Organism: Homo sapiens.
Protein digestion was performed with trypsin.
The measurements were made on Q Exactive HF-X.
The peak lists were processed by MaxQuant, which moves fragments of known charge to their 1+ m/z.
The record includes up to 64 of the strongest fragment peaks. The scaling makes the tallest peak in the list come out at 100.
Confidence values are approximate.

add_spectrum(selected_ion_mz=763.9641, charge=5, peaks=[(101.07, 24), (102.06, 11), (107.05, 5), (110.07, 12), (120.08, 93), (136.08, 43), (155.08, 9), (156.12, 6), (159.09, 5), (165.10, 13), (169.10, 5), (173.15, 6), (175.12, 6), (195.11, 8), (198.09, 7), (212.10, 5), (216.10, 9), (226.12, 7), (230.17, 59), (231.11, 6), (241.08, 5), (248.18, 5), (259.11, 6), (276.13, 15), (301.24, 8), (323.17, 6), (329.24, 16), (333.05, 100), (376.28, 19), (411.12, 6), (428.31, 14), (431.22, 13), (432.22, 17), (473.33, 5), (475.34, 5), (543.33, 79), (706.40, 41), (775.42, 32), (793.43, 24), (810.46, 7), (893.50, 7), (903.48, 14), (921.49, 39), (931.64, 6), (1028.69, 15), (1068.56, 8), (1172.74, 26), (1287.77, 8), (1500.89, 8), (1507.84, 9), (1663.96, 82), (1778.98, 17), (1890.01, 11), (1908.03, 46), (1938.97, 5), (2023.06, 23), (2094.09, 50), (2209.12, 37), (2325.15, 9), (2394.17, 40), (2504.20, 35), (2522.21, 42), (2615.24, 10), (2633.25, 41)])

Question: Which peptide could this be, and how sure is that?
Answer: [TMT6plex]-VVDYSQFQES[Phospho]DDADEDYGRDSGPPTK[TMT6plex]K[TMT6plex]
Assignment confidence: 99%

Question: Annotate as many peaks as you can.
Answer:
imm. Q	101.07
imm. E	102.06
imm. F	120.08
imm. Y	136.08
internal GP	155.08
internal PP	195.11
internal SQ-H2O	198.09
internal SQ	216.10
cleaved tag	230.17
internal QF	276.13
a1	301.24
b1	329.24
y1	376.28
b2	428.31
b3	543.33
b4	706.40
b5-H2O	775.42
b5	793.43
a6	893.50
b6-H2O	903.48
b6	921.49
y4	931.64
y5	1028.69
b7	1068.56
y7	1172.74
y8	1287.77
y10	1500.89
y11	1663.96
y12	1778.98
y13-H2O	1890.01
y13	1908.03
y14	2023.06
y15	2094.09
y16	2209.12
y19-H3PO4	2522.21

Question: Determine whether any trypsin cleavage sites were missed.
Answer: The chain stayed uncut after R19 and K26, which makes 2.

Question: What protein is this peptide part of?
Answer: Nuclear ubiquitous casein and cyclin-dependent kinase substrate 1 (NUCKS1, Q9H1E3), residues 10 to 36.

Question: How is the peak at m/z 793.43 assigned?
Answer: The m/z 793.43 peak is b5, meaning the first 5 residues (VVDYS), charge 1+.

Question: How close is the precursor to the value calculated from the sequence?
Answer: The theoretical m/z is 763.9637, which gives an error of +0.6 ppm.